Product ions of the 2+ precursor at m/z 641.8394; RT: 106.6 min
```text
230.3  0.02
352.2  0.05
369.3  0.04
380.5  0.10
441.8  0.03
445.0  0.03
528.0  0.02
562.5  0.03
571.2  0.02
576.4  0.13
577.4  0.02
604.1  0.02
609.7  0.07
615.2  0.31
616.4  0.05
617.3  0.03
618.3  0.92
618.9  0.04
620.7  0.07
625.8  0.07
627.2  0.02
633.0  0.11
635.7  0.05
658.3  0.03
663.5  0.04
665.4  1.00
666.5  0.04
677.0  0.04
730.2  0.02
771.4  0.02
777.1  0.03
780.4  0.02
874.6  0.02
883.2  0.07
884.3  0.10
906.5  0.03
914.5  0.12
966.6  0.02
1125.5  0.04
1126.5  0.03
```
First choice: [+229.1629]-SWDPAQPPR (95%)
Theoretical neutral mass: 1281.6669 Da
Precursor error: -2.0 ppm
Matched intensity: 59%
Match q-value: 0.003
Neutral mass: 1281.664 Da
Residues the ladder does not order: P4-Q6, P7-R9
Ion assignments: 352.2 (y3-NH3), 369.3 (y3), 618.3 (b3), 633.0 (precursor-H2O++), 665.4 (y6), 666.5 (y6 13C), 780.4 (y7), 914.5 (b6), 966.6 (y8)

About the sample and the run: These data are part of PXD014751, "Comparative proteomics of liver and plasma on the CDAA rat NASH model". In terms of species, the sample is from Rattus norvegicus. Conditions of this sample: strain: Han Wistar (RjHan:WI); time: 12 weeks on diet; diet: CDAA and CSAA animals mixed in one TMT plex. Proteins were cut into peptides with trypsin. MS/MS on Orbitrap Fusion Lumos, fragmentation by CID. Fragments were measured at unit resolution, so match them within 0.5 m/z.